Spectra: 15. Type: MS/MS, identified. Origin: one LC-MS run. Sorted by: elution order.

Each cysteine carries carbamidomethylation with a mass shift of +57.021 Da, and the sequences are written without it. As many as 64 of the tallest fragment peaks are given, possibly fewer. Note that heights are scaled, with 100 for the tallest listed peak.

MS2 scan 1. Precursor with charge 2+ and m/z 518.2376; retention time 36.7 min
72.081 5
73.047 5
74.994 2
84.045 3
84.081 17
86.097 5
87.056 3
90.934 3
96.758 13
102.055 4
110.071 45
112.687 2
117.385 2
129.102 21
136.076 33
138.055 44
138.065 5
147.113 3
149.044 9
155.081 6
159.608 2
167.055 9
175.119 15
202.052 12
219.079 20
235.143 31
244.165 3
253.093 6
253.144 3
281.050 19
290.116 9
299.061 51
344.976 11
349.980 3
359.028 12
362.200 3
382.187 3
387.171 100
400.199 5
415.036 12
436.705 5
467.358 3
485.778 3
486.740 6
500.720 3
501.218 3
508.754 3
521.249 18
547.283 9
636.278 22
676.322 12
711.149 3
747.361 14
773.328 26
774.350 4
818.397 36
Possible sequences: {"YVHDQSMR": 0.98}
Calculated mass: 1034.4604 Da
Observed mass: 1034.461 Da
Explained peaks: Imm-V at 72.08, Imm-Q-NH3 at 84.05, Imm-H at 110.07, Imm-Y at 136.08, y1 at 175.12, a2 at 235.14, internal HD at 253.09, b3-H2O at 382.19, y6^2 at 387.17, b3 at 400.20, y7^2 at 436.71, y4 at 521.25, y5 at 636.28, y6 at 773.33
Likely co-fragmented peptide: AM(ox)AAEAEATR [z=2] - b2 at 219.08, b3 at 290.12, y5 at 547.28, y6 at 676.32, y7 at 747.36, y8 at 818.40

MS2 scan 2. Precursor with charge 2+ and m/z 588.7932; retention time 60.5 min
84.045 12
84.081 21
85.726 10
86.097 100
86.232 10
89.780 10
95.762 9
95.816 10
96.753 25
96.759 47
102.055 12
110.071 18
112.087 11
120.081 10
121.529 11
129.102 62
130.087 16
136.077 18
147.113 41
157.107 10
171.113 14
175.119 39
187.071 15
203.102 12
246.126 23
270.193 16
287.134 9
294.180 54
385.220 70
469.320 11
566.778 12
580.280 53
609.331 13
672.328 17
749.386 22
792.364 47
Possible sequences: {"RLDGTELCGR": 0.90}
Calculated mass: 1175.5717 Da
Observed mass: 1175.572 Da
Explained peaks: Imm-E-H2O at 84.05, Imm-L/I at 86.10, Imm-E at 102.06, Imm-R-NH3 at 112.09, y1-H2O at 157.11, y1 at 175.12, b2 at 270.19, b3 at 385.22, precursor-NH3^2 at 580.28, b6 at 672.33, y7 at 792.36

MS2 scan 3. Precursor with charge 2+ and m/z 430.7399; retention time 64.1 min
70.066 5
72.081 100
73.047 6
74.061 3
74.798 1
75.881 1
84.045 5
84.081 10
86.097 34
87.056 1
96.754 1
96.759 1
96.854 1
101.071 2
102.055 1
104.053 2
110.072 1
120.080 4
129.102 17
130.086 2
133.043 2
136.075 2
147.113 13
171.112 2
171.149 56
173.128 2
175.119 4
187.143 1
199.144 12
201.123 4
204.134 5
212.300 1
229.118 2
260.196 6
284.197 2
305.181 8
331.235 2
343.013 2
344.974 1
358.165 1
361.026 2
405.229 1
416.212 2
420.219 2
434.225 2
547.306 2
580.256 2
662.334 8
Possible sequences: {"VVDIETGK": 0.99}
Calculated mass: 859.4651 Da
Observed mass: 859.465 Da
Explained peaks: Imm-V at 72.08, Imm-T at 74.06, Imm-E-H2O at 84.05, Imm-K-NH3 at 84.08, Imm-L/I at 86.10, Imm-E at 102.06, y1-H2O at 129.10, y1-NH3 at 130.09, y1 at 147.11, a2 at 171.15, b2 at 199.14, internal DI-CO at 201.12, y2 at 204.13, internal DI at 229.12, y3 at 305.18, y4-H2O at 416.21, y4 at 434.23, y5 at 547.31, y6 at 662.33

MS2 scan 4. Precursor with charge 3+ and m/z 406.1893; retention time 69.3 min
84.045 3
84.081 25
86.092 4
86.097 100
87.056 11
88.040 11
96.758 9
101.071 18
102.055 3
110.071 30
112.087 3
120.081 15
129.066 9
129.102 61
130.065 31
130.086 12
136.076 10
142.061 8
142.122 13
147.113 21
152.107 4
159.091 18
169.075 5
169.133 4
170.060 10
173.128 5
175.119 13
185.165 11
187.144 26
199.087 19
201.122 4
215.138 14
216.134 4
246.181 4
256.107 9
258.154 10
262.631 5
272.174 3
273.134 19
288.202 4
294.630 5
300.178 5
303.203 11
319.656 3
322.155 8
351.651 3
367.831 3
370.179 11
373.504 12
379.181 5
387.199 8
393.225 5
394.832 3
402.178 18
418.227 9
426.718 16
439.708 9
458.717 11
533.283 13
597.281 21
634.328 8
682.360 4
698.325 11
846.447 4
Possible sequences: {"NWLTNHEM(ox)R": 0.99}
Calculated mass: 1215.5455 Da
Observed mass: 1215.546 Da
Explained peaks: Imm-E-H2O at 84.05, Imm-L/I at 86.10, a1 at 87.06, Imm-E at 102.06, Imm-H at 110.07, Imm-R-NH3 at 112.09, Imm-W at 159.09, y1 at 175.12, y2-CH4SO at 258.15, y4-CH4SO^2 at 262.63, a2 at 273.13, y4^2 at 294.63, y5-CH4SO^2 at 319.66, y2 at 322.16, y5^2 at 351.65, y6-CH4SO^2 at 370.18, y3-CH4SO at 387.20, y6^2 at 402.18, y7-CH4SO^2 at 426.72, y7^2 at 458.72

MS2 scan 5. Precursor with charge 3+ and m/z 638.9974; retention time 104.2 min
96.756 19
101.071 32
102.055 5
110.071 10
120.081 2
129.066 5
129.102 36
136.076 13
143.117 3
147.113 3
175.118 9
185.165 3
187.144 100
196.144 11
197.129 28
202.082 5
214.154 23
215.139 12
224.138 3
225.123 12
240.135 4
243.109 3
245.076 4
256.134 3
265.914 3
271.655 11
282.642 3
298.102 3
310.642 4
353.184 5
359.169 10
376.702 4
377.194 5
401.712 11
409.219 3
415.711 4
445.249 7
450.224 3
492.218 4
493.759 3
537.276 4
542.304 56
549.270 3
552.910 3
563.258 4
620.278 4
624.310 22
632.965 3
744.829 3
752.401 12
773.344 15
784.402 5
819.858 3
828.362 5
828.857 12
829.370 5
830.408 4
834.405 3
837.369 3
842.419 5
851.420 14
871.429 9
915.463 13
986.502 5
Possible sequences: {"TLPAAHDAGPISNQPGNVR": 0.90}
Calculated mass: 1913.9708 Da
Observed mass: 1913.970 Da
Explained peaks: Imm-Q at 101.07, Imm-H at 110.07, y1 at 175.12, a2 at 187.14, b2-H2O at 197.13, b2 at 215.14, internal PAA at 240.14, y5^2 at 271.66, internal PAAH at 377.19, y4 at 445.25, internal PAAHD at 492.22, y5 at 542.30, internal PAAHDA at 563.26, y7 at 784.40, b9 at 834.41, y17-NH3^2 at 842.42, y8 at 871.43

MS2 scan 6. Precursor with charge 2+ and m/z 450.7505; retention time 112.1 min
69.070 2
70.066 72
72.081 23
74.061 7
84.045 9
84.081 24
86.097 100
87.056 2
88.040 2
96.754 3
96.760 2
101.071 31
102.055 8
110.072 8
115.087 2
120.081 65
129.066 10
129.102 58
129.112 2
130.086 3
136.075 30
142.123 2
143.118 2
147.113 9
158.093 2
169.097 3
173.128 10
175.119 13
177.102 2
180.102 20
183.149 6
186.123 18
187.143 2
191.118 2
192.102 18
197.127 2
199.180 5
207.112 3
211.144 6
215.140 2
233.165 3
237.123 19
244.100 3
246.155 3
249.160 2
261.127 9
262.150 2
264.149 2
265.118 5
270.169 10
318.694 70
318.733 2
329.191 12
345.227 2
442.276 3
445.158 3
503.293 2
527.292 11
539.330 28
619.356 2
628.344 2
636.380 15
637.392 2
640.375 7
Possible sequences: {"YTPPIPGR": 0.90}
Calculated mass: 899.4865 Da
Observed mass: 899.486 Da
Explained peaks: Imm-P at 70.07, Imm-T at 74.06, Imm-L/I at 86.10, Imm-R at 129.11, Imm-Y at 136.08, y1-NH3 at 158.09, y1 at 175.12, internal PI-CO at 183.15, internal PI at 211.14, a2 at 237.12, b2 at 265.12, y5^2 at 270.17, y6^2 at 318.69, y3 at 329.19, y4 at 442.28, y5 at 539.33, y6-NH3 at 619.36, y6 at 636.38

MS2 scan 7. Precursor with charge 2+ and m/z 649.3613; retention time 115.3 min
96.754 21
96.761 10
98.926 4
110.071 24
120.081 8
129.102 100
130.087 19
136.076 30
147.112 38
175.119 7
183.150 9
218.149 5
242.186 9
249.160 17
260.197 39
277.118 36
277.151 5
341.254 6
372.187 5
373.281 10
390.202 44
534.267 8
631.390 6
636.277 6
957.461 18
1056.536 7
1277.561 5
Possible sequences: {"KLVYFNSEAVK": 0.90}
Calculated mass: 1296.7078 Da
Observed mass: 1296.708 Da
Explained peaks: Imm-F at 120.08, y1-H2O at 129.10, y1-NH3 at 130.09, Imm-Y at 136.08, y1 at 147.11, b2 at 242.19, b3 at 341.25, y8 at 957.46, y9 at 1056.54

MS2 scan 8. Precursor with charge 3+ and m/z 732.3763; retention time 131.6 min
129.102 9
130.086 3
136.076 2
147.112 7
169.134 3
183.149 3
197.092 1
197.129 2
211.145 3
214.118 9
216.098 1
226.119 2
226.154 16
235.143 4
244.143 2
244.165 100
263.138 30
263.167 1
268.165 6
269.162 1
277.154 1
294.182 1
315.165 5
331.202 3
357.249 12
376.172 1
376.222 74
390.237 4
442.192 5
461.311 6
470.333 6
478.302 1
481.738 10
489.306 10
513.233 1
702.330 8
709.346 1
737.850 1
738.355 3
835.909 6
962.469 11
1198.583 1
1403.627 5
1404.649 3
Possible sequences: {"VNTPLPVAPQTDPGCSTGQKK": 0.90}
Calculated mass: 2194.1052 Da
Observed mass: 2194.107 Da
Explained peaks: y1-H2O at 129.10, y1-NH3 at 130.09, y1 at 147.11, b2-NH3 at 197.09, b2 at 214.12, b3 at 315.17, y9^2 at 481.74, y13^2 at 702.33, y14^2 at 737.85, y16^2 at 835.91, y9 at 962.47

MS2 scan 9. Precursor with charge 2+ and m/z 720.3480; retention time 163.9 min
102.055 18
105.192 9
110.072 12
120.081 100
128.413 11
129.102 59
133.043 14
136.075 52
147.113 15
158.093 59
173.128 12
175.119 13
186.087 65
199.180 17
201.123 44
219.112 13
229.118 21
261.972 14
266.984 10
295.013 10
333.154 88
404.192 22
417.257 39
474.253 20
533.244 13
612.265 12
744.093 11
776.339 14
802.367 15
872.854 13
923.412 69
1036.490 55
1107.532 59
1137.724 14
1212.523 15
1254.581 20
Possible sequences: {"NAFALFDEDGKGR": 0.99}
Calculated mass: 1438.6841 Da
Observed mass: 1438.681 Da
Explained peaks: Imm-E at 102.06, Imm-F at 120.08, a2 at 158.09, y1 at 175.12, b2 at 186.09, internal AF at 219.11, b3 at 333.15, b4 at 404.19, y4 at 417.26, y7 at 776.34, y8 at 923.41, y9 at 1036.49, y10 at 1107.53

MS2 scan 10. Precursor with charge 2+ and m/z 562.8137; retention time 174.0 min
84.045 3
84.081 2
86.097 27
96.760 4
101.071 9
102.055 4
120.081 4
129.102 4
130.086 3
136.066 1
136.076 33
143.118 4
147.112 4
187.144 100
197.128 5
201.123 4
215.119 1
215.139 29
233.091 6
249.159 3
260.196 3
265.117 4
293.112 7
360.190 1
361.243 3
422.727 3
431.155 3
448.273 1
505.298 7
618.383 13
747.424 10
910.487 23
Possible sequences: {"TLYELGSTLK": 0.99}
Calculated mass: 1123.6125 Da
Observed mass: 1123.613 Da
Explained peaks: Imm-E-H2O at 84.05, Imm-K-NH3 at 84.08, Imm-L/I at 86.10, Imm-E at 102.06, y1-H2O at 129.10, y1-NH3 at 130.09, Imm-Y at 136.08, y1 at 147.11, a2 at 187.14, b2-H2O at 197.13, b2 at 215.14, y2 at 260.20, internal YE-CO at 265.12, internal YE at 293.11, b3-H2O at 360.19, y3 at 361.24, y4 at 448.27, y5 at 505.30, y6 at 618.38, y7 at 747.42, y8 at 910.49

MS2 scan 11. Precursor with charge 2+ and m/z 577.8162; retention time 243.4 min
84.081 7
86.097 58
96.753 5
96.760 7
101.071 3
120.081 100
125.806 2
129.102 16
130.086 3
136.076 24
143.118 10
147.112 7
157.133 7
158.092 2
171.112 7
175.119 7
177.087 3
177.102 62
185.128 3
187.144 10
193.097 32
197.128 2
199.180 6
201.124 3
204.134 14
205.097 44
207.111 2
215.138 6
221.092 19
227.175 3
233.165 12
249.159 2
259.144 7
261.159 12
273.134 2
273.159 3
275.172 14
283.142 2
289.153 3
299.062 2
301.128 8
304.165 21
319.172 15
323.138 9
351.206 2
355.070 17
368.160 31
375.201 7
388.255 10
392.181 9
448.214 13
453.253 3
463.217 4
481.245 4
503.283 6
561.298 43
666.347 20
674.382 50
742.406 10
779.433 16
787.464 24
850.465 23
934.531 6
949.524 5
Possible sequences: {"GYFLLIESGR": 0.95}
Calculated mass: 1153.6132 Da
Observed mass: 1153.618 Da
Explained peaks: Imm-L/I at 86.10, Imm-F at 120.08, Imm-Y at 136.08, y1-NH3 at 158.09, y1 at 175.12, a2 at 193.10, internal LL-CO at 199.18, b2 at 221.09, internal LL at 227.18, internal FL-CO at 233.17, internal FL at 261.16, y3 at 319.17, b3 at 368.16, y4 at 448.21, b4 at 481.25, y5 at 561.30, y6 at 674.38, y7 at 787.46, y8 at 934.53
Likely co-fragmented peptide: GFVALYDLAGK [z=2] - y1 at 147.11, y2 at 204.13, b2 at 205.10, y3 at 275.17, b3 at 304.17, b4 at 375.20, y4 at 388.26, y5 at 503.28, y6 at 666.35, y7 at 779.43, y8 at 850.47

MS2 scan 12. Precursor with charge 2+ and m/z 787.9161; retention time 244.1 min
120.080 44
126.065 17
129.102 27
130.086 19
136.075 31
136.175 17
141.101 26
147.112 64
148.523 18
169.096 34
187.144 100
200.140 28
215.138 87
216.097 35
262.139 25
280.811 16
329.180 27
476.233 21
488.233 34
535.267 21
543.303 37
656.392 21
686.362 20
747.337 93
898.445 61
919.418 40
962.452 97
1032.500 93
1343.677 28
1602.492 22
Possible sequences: {"TITNILTAPDSSWR": 0.90}
Calculated mass: 1573.8100 Da
Observed mass: 1573.818 Da
Explained peaks: internal AP-CO at 141.10, internal AP at 169.10, a2 at 187.14, b2 at 215.14, internal TN at 216.10, internal ITN at 329.18, b5 at 543.30, b6 at 656.39, y6 at 747.34, y8 at 919.42, y9 at 1032.50

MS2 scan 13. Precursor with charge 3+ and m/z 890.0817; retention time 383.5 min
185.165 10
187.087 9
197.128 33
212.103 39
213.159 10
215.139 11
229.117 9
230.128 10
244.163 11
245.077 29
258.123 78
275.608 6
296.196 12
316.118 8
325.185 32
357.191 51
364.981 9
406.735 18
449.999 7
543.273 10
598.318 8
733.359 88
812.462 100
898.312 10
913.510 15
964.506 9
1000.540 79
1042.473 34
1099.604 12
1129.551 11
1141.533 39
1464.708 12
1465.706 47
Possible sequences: {"AWVWTTSCDFADEVSTPENLAIR": 0.90}
Calculated mass: 2667.2275 Da
Observed mass: 2667.223 Da
Explained peaks: internal EV at 229.12, a2 at 230.13, internal DE at 245.08, b2 at 258.12, b3 at 357.19, y7^2 at 406.74, b4 at 543.27, y7 at 812.46, y8 at 913.51, y9 at 1000.54, y10 at 1099.60

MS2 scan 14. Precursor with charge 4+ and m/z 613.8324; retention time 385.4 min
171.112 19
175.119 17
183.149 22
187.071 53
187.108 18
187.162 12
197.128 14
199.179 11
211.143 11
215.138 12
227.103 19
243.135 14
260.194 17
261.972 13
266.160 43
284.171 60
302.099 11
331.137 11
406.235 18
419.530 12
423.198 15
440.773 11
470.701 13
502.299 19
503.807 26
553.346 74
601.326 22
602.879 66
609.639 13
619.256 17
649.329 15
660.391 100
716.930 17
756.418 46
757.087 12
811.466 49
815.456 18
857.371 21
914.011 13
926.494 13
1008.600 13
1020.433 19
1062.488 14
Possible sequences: {"DADGLHFTYLDVVGRPVISIHK": 0.90}
Calculated mass: 2451.2910 Da
Observed mass: 2451.300 Da
Explained peaks: internal GL at 171.11, b2 at 187.07, internal PV at 197.13, y2-H2O at 266.16, y2 at 284.17, b3 at 302.10, internal DGLH at 423.20, y9^2 at 503.81, y10^2 at 553.35, y11^2 at 602.88, y12^2 at 660.39, y13^2 at 716.93, b8 at 857.37, y16-NH3^2 at 914.01, b9 at 1020.43

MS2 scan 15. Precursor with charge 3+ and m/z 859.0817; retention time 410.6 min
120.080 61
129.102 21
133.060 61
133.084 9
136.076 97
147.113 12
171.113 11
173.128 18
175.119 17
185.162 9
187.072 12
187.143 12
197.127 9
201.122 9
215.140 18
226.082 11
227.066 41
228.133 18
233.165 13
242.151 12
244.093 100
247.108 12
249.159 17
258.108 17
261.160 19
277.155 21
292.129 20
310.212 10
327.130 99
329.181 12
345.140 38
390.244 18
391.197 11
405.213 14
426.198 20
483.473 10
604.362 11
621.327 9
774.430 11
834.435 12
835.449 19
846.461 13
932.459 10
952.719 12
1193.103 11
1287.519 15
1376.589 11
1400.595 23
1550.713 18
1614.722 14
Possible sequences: {"DQTVQYILTLIDDM(ox)FEEDKSR": 0.90}
Calculated mass: 2574.2159 Da
Observed mass: 2574.223 Da
Explained peaks: Imm-F at 120.08, Imm-Y at 136.08, internal TV-CO at 173.13, y1 at 175.12, internal LT-CO at 187.14, internal LT-H2O at 197.13, internal TV at 201.12, internal LT at 215.14, b2-H2O at 226.08, b2-NH3 at 227.07, internal VQ at 228.13, b2 at 244.09, internal YI-CO at 249.16, internal YI at 277.16, internal QY at 292.13, b3-H2O at 327.13, internal QTV at 329.18, b3 at 345.14, y3 at 390.24, internal VQY at 391.20, internal QYI at 405.21, b4-H2O at 426.20, y10 at 1287.52, y11 at 1400.60, y13 at 1614.72

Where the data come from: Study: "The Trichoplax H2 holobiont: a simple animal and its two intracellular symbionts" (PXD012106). Sample organism: Trichoplax sp. H2. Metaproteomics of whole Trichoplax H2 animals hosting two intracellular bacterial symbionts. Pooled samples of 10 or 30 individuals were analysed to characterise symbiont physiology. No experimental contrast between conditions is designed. Sample details: material: whole animals. Proteolysis: trypsin. Recorded with HCD fragmentation (instrument: Q Exactive).